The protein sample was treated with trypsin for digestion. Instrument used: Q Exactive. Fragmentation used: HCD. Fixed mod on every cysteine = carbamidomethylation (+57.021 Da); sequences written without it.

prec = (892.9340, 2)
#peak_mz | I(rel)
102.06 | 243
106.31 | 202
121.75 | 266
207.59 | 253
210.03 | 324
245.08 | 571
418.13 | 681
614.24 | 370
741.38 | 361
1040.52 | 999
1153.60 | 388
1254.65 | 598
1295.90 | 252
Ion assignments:
ion	m/z
y6	741.38
y9	1040.52
y10	1153.60
y11	1254.65
b3	418.13
b5-H2O	614.24
int ED	245.08
immonium E	102.06
Candidate peptides:
#1 (ac)-MEDLTIGEIYTSDKK [high, 90%]
Cleavages seen: 5 of 14
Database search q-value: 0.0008
Residues the ladder does not order: M1-D3, G7-I9, Y10-K15